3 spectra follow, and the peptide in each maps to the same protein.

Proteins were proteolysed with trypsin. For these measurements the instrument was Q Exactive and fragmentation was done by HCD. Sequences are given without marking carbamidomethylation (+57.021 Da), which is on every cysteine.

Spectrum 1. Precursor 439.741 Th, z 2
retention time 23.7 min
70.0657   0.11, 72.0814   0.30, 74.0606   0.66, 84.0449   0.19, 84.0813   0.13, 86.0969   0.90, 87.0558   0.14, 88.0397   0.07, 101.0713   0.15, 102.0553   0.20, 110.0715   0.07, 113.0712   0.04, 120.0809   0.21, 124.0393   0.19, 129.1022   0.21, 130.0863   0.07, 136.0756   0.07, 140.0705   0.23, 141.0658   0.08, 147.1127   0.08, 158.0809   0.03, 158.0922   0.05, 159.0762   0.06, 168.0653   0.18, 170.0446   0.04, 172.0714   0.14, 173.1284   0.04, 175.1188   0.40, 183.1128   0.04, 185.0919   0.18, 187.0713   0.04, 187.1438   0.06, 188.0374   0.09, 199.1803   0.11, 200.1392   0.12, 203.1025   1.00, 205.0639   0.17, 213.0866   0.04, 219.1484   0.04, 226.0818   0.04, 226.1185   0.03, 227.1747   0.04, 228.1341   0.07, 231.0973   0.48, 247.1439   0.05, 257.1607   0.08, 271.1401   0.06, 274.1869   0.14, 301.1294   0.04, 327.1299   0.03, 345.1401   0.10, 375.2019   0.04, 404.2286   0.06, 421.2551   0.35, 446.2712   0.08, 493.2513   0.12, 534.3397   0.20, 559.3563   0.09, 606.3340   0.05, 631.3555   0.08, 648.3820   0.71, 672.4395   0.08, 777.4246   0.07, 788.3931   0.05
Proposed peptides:
1. TENIFVR 99%
Matched peaks: 72.0814 (V immonium), 74.0606 (a1), 84.0449 (E-H2O immonium), 86.0969 (L/I immonium), 87.0558 (N immonium), 102.0553 (E immonium), 120.0809 (F immonium), 158.0922 (y1-NH3), 175.1188 (y1), 200.1392 (internal NI-CO), 203.1025 (a2), 213.0866 (b2-H2O), 219.1484 (internal FV-CO), 228.1341 (internal NI), 231.0973 (b2), 247.1439 (internal FV), 257.1607 (y2-NH3), 274.1869 (y2), 327.1299 (b3-H2O), 345.1401 (b3), 375.2019 (internal NIF), 404.2286 (y3-NH3), 421.2551 (y3), 534.3397 (y4), 631.3555 (y5-NH3), 648.3820 (y5), 777.4246 (y6)

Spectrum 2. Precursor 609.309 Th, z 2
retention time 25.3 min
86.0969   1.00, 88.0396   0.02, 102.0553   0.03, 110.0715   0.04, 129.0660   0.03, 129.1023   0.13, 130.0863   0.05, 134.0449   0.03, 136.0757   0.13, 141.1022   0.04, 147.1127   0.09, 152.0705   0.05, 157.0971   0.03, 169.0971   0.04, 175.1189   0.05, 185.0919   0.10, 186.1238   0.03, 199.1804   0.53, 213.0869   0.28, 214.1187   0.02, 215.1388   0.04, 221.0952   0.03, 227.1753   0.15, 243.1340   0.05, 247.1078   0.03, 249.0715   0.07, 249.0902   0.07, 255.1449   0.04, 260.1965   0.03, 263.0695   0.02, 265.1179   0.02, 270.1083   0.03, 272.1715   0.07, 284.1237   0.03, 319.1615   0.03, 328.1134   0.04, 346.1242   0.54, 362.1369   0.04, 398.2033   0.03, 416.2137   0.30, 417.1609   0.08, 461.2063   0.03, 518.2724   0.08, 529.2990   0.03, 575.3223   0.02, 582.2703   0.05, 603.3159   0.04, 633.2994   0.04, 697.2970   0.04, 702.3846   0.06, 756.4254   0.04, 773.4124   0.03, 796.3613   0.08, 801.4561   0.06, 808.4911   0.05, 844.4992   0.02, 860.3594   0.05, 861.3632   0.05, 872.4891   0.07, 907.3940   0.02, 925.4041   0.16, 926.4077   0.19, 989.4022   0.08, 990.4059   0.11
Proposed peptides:
1. M(+15.99)TNVNLLPGDK 90%
Matched peaks: 86.0969 (L/I immonium), 88.0396 (D immonium), 129.1023 (y1-H2O), 130.0863 (y1-NH3), 147.1127 (y1), 185.0919 (b2-CH4SO), 221.0952 (a2), 249.0902 (b2), 270.1083 (internal PGD), 319.1615 (y3), 398.2033 (y4-H2O), 416.2137 (y4), 529.2990 (y5), 756.4254 (y7)

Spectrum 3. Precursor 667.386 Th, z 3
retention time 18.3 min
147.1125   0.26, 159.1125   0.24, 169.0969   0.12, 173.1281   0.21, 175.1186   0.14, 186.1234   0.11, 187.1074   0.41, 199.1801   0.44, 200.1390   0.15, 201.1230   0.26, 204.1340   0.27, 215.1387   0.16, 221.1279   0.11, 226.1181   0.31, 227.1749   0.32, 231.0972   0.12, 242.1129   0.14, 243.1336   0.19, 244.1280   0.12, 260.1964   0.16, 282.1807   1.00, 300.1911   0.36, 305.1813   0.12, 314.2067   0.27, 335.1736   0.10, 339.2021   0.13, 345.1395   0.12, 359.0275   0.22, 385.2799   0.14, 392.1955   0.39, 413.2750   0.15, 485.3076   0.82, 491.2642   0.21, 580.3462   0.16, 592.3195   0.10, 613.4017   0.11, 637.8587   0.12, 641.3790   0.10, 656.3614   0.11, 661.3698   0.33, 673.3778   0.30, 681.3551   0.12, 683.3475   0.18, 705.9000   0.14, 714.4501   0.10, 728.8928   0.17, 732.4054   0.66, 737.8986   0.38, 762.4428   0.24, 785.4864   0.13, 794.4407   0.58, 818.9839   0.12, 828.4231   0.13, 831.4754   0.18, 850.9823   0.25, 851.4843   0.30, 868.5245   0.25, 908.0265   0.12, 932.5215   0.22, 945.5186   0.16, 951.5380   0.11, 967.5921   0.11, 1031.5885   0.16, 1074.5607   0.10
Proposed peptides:
1. VSLLLEADKVM(+15.99)ATKPQLK 99%
Matched peaks: 147.1125 (y1), 159.1125 (a2), 169.0969 (b2-H2O), 173.1281 (internal SL-CO), 187.1074 (b2), 199.1801 (internal LL-CO), 201.1230 (internal SL), 215.1387 (internal LE-CO), 226.1181 (internal PQ), 227.1749 (internal LL), 243.1336 (internal LE), 244.1280 (internal DK), 260.1964 (y2), 282.1807 (b3-H2O), 300.1911 (b3), 314.2067 (internal SLL), 339.2021 (internal PQL), 385.2799 (a4), 413.2750 (b4), 485.3076 (y4), 580.3462 (y10++), 613.4017 (y5), 637.8587 (y11++), 641.3790 (y12-CH4SO++), 673.3778 (y12++), 705.9000 (y13-CH4SO++), 714.4501 (y6), 728.8928 (y13-H2O++), 737.8986 (y13++), 762.4428 (y14-CH4SO++), 785.4864 (y7), 794.4407 (y14++), 818.9839 (y15-CH4SO++), 850.9823 (y15++), 851.4843 (y15++ M+1), 868.5245 (y8-CH4SO), 932.5215 (y8), 967.5921 (y9-CH4SO), 1031.5885 (y9)
Another precursor seems to contribute: ASTENVAGIVGMGK/2 at m/z 667.34, with 204.1340 (y2), 335.1736 (y3), 392.1955 (y4), 491.2642 (y5), 661.3698 (y7), 732.4054 (y8), 831.4754 (y9), 945.5186 (y10), 1074.5607 (y11)

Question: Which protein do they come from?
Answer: LmbIH (COPRO5265_0061, B5Y6N6, Coprothermobacter proteolyticus).

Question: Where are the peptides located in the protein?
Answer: TENIFVR (21-27), VSLLLEADKVMATKPQLK (114-131), MTNVNLLPGDK (348-358).

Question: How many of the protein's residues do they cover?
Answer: In residues: 36 of 469, or 8%.